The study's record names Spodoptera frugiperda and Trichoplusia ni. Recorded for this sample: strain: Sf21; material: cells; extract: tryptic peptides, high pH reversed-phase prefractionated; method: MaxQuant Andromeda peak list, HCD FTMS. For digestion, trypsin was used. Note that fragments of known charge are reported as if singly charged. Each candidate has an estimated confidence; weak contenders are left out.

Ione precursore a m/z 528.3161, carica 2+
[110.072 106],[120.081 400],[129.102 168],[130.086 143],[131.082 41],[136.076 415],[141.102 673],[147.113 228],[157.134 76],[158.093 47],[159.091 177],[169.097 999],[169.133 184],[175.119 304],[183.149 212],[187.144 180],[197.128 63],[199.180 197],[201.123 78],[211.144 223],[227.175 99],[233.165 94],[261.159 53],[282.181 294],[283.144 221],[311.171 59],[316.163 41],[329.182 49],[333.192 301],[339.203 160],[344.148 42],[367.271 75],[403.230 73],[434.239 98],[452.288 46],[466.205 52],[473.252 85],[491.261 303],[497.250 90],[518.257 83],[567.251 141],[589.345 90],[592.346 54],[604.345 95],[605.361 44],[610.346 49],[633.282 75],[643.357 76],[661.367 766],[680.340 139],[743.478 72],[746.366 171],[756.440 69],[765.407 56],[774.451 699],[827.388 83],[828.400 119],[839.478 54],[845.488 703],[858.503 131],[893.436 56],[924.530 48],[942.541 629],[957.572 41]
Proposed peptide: IPAIGIGTWK
Posterior probability: 0.99
Could also be: none in contention
Modifications: none | Formula: C51H82N12O12 | Bonds covered: 9 of 9 | Protein: Aldo-keto reductase family 1 member B1-like isoform X2 (LOC118278850, A0A9R0DHV0) | Residues: 15-24 | Observed mass: 1054.618 Da
Marked peaks: 169.097 is internal PA; 661.367 is y6; 845.488 is y8; 774.451 is y7; 141.102 is internal PA-CO; 942.541 is y9; 491.261 is y4; 333.192 is y2; 282.181 is b3; 147.113 is y1; 211.144 is b2; 183.149 is a2; 159.091 is immonium W; 129.102 is y1-H2O; 339.203 is internal PAIG; 130.086 is y1-NH3; 434.239 is y3; 604.345 is y5; 473.252 is y4-H2O; 643.357 is y6-H2O; 756.440 is y7-H2O; 329.182 is internal GIGT; 924.530 is y9-H2O; 452.288 is b5; 316.163 is y2-NH3